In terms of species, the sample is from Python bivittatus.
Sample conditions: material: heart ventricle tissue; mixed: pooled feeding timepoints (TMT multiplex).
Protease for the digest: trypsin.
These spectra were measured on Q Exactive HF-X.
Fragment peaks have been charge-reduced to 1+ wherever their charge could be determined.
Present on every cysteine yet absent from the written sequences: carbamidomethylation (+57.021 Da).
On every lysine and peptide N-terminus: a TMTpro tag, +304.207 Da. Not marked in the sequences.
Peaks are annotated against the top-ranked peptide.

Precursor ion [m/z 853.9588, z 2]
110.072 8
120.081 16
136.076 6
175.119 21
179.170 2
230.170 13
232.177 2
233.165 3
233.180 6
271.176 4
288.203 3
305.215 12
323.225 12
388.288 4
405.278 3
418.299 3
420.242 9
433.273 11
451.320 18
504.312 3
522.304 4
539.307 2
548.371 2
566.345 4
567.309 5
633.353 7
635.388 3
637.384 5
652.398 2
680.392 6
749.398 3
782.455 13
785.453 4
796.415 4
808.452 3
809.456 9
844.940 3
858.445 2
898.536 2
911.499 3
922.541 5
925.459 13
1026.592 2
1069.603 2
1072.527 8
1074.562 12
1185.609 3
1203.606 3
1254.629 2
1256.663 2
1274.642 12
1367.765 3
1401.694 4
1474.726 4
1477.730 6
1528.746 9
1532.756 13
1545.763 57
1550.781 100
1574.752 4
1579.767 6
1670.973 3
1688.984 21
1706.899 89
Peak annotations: 175.12 is y1+ +R | 288.20 is y2+ +I | 522.30 is y4+ +SF | 635.39 is y5+ +L | 782.46 is y6+ +F | 911.50 is y7+ +E | 1074.56 is y8+ +Y | 1203.61 is y9+ +E | 1274.64 is y10+ +A | 433.27 is b1+ +Q | 504.31 is b2+ +A | 633.35 is b3+ +E | 796.42 is b4+ +Y | 925.46 is b5+ +E | 1072.53 is b6+ +F | 1185.61 is b7+ +L | 271.18 is y2-NH3+ | 1254.63 is b8-H2O+ | 1401.69 is b9-H2O+ | 405.28 is a1+ | 1706.90 is prec+ | 120.08 is imm F | 136.08 is imm Y | 305.22 is tag ion
First choice: QAEYEFLSFIR
Confidence: secure
Other possibilities: none in contention
Modified residues: only the fixed ones | Calculated monoisotopic mass: 1705.9000 Da | Mass error: +1.8 ppm | Matched intensity: 41% | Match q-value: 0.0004 | Protein match: Oligoribonuclease, mitochondrial (REXO2, A0A9F3QT65) | Location: 27-37